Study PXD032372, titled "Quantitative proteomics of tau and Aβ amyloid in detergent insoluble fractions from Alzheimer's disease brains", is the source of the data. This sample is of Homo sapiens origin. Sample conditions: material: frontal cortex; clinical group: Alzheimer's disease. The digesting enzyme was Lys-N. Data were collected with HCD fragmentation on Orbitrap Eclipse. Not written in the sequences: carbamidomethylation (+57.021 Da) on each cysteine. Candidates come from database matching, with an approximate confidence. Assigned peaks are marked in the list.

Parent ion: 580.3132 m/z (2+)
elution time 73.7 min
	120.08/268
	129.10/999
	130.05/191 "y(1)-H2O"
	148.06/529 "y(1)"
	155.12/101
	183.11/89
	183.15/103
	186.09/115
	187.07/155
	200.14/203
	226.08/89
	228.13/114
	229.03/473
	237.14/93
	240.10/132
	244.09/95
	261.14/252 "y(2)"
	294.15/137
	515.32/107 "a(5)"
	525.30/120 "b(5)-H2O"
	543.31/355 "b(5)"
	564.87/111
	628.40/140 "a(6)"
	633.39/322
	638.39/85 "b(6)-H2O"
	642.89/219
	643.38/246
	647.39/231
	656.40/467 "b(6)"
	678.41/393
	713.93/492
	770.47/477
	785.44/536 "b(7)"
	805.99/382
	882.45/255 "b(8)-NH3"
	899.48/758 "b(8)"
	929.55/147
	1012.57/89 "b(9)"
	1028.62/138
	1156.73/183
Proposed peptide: KVDSLLENLE 99%
Intensity explained: 37% | Bond coverage: 5 of 9 | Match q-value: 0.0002